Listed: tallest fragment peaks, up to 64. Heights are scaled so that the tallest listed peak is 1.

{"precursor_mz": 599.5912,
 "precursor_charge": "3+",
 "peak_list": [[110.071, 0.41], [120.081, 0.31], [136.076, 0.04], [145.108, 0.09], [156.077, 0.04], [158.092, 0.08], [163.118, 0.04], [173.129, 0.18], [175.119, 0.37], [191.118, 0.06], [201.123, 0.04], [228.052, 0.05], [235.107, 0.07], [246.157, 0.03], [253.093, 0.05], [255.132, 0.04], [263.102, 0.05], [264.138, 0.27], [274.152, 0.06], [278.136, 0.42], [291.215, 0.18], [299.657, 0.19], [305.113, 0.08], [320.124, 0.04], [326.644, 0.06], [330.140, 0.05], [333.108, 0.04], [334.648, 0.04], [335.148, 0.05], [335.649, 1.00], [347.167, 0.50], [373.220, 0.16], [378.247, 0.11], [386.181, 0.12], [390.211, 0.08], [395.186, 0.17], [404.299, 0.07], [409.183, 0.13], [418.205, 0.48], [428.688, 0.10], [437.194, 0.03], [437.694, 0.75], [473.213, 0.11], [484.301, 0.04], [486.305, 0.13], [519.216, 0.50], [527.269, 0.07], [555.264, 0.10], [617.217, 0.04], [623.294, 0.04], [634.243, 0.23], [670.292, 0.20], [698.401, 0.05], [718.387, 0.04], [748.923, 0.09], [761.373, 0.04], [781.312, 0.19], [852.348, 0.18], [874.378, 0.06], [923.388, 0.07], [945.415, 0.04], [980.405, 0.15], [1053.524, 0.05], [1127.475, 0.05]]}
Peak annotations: 110.071 immonium H; 120.081 immonium F; 145.108 cleaved tag; 158.092 y1-17; 175.119 y1; 235.107 internal DF-28; 253.093 internal HD; 263.102 internal DF; 278.136 b4(2+); 320.124 internal DFG; 326.644 b5-18(2+); 330.140 y3-17; 335.649 b5(2+); 347.167 y3; 390.211 a3; 409.183 b6(2+); 418.205 b3; 428.688 b7-18(2+); 437.694 b7(2+); 473.213 b8(2+); 519.216 y5; 527.269 a4; 555.264 b4; 617.217 y6-17; 634.243 y6; 670.292 b5; 781.312 y7; 852.348 y8; 874.378 b7; 923.388 y9; 945.415 b8; 980.405 y10; 1127.475 y11
Best match: [+144.1021]-SGEHDFGAAFDGDGDR
Confidence: 99%
Modified residues: an iTRAQ 4-plex tag on the N-terminus | Calculated monoisotopic mass: 1795.7520 Da | Error: -0.1 ppm | Explained intensity: 73% | Backbone bonds with an ion: 11 of 15 | Protein: Phosphoglucomutase-1 (Pgm1, Q9D0F9) | Residues: 278-293 | Protein's organism: Mus musculus | Precursor neutral mass: 1795.752 Da | Stretches of unproven order: S1-E3, G12-D13, G14-D15

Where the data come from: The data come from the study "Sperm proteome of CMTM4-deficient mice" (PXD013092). The specimen is from Mus musculus. Sample conditions: material: sperm; itraq mix: Cmtm4 knockout and wild type. The proteins were cleaved with trypsin. Spectrometer: Q Exactive.